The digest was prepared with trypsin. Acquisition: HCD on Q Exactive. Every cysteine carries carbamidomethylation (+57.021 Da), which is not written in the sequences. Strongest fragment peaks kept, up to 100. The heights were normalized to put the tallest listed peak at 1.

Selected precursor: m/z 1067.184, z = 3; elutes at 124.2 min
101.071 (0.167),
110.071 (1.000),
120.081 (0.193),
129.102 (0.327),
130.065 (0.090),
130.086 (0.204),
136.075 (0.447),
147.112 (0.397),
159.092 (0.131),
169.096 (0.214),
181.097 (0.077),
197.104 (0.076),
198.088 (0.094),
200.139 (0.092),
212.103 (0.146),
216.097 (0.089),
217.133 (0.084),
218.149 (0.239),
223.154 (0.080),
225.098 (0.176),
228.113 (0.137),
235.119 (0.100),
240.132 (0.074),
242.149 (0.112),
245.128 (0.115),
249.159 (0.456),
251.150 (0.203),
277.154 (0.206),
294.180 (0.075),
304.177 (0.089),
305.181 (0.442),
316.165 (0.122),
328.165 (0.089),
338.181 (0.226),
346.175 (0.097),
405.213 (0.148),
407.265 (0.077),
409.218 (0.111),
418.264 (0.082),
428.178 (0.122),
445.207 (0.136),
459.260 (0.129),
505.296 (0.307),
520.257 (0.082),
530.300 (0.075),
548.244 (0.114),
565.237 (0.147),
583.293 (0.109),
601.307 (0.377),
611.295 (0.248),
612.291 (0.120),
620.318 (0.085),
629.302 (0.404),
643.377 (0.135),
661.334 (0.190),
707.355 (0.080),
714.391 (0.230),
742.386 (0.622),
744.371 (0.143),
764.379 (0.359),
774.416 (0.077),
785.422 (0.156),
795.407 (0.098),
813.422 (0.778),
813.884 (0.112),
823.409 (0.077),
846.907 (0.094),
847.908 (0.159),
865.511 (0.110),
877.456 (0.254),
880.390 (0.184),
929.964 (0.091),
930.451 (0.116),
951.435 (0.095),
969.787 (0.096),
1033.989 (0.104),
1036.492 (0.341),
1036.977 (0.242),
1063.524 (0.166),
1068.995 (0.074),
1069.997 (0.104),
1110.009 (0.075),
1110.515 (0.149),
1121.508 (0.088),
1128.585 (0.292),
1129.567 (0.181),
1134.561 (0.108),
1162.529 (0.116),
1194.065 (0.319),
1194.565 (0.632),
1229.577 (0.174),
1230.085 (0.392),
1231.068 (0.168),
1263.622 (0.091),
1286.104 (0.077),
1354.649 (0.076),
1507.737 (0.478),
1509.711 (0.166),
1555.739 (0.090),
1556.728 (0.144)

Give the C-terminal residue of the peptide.
Residue: lysine (K).

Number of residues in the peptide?
Number of residues: 29.

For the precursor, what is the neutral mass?
A neutral mass of 3198.530 Da follows from (m/z − 1.00728) × 3.

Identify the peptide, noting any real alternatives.
YIQSHLAPAFPNSEHPFEAWLGSDSLSAK
Chance of being right: 99%

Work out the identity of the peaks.
110.071 is imm. H, 813.422 is b7, 1194.565 is y22++ isotope, 742.386 is b6, 1507.737 is y14, 249.159 is a2, 136.075 is imm. Y, 305.181 is y3, 629.302 is b5, 147.112 is y1, 1230.085 is y23++ isotope, 601.307 is a5, 764.379 is y8, 1036.492 is y19++, 129.102 is y1-H2O, 1194.065 is y22++, 505.296 is y5, 1128.585 is b10, 877.456 is y9, 611.295 is b5-H2O, 218.149 is y2, 714.391 is a6, 338.181 is internal SHL, 169.096 is internal AP, 277.154 is b2, 130.086 is y1-NH3, 251.150 is internal HL, 120.081 is imm. F, 661.334 is b12-H2O++, 225.098 is internal SH, 1229.577 is y23++, 101.071 is imm. Q, 1509.711 is y28-H2O++, 1063.524 is y10, 785.422 is a7, 1110.515 is y20++ isotope, 405.213 is b3, 565.237 is internal PNSEH, 212.103 is internal PN, 744.371 is internal PFEAWL, 445.207 is internal PFEA, 159.092 is imm. W, 316.165 is internal PAF, 428.178 is internal PNSE, 245.128 is internal FP, 813.884 is y15-H2O++, 242.149 is internal IQ, 409.218 is internal SHLA, 1134.561 is y11, 235.119 is internal HP, 795.407 is b7-H2O, 198.088 is internal QS-H2O, 846.907 is b15++, 200.139 is y2-H2O, 1263.622 is y12, 1555.739 is b14, 216.097 is internal QS, 620.318 is y6, 217.133 is internal FP-CO, 418.264 is y4, 223.154 is internal HL-CO, 707.355 is y7, 1286.104 is y24++, 197.104 is internal SH-CO, 1354.649 is y25++, 1110.009 is y20++, 240.132 is internal APA, 1068.995 is b19++

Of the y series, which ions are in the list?
y1, y2, y3, y4, y5, y6, y7, y8, y9, y10, y11, y12, y14, y19, y20, y22, y23, y24 and y25.

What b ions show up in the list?
b2, b3, b5, b6, b7, b10, b14, b15 and b19.

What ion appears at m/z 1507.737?
The signal at m/z 1507.737 is annotated y14: the last 14 residues (PFEAWLGSDSLSAK), charge 1+.